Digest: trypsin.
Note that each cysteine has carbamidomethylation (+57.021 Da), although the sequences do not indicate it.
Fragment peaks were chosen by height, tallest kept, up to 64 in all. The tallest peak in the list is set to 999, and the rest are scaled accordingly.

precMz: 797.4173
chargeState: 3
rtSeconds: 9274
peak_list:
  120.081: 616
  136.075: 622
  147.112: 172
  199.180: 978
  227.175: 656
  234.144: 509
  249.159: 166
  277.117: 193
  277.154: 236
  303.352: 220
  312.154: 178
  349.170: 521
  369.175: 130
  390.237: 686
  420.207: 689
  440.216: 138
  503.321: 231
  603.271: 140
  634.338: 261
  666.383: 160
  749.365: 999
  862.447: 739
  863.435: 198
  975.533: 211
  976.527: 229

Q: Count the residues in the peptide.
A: It has 21 residues.

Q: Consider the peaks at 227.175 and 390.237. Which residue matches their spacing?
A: The gap amounts to 163.062; the matching residue is tyrosine (Y) at residue mass 163.063.

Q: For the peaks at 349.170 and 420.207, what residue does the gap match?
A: A gap of 71.037 fits alanine (A), residue mass 71.037.

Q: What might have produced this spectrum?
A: ILYLYPSTTSFELIDTIADSK
Match probability: 0.99

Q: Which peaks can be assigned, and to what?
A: imm. F at 120.081, imm. Y at 136.075, y1 at 147.112, a2 at 199.180, b2 at 227.175, y2 at 234.144, int LY-CO at 249.159, int FE at 277.117, int LY at 277.154, y3 at 349.170, b3 at 390.237, y4 at 420.207, int YLY at 440.216, b4 at 503.321, y6 at 634.338, b5 at 666.383, y7 at 749.365, y8 at 862.447, y9 at 975.533

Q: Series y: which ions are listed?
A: y1, y2, y3, y4, y6, y7, y8 and y9.

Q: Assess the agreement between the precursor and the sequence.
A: Computed m/z 797.4174, giving -0.2 ppm error.

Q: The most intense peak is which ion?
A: The ion y7 accounts for m/z 749.365: the last 7 residues (DTIADSK), charge 1+.